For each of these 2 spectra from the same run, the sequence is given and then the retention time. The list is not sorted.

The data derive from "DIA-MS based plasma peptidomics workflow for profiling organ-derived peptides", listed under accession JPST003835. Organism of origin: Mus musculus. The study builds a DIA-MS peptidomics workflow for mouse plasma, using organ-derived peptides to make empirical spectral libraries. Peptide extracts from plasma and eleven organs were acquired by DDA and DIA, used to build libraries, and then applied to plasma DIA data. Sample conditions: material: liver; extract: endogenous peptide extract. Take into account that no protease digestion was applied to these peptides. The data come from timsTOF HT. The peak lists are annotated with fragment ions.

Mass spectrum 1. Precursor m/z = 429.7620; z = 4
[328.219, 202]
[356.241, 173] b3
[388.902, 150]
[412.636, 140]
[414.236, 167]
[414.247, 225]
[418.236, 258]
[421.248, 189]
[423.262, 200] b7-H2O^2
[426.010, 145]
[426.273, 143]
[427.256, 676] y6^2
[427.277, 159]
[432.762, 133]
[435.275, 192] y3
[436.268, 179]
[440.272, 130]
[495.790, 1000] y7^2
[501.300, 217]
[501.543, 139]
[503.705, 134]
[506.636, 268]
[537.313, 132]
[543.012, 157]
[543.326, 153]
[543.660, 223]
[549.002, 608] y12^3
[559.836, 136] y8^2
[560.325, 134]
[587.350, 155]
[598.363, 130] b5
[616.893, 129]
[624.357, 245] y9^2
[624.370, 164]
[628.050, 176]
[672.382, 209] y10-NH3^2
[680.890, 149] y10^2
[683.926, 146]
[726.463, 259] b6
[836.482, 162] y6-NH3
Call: AKRLEKHYRVLFR (confidence 99%)
Recorded at 9.2 min

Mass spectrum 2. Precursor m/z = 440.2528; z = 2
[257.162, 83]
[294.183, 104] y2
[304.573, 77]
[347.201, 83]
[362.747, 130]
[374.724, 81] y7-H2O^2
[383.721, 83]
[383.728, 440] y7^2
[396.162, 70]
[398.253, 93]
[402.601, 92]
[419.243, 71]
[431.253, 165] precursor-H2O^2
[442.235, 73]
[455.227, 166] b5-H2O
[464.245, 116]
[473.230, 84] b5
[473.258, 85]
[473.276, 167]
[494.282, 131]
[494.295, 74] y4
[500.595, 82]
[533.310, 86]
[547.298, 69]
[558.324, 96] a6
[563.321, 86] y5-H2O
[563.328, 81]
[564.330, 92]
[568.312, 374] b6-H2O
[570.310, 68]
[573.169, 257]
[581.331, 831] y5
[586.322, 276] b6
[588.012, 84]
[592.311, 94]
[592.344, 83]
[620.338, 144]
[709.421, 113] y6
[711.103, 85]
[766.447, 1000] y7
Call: (ac)-AGKSSLFK (confidence 99%)
Recorded at 15.9 min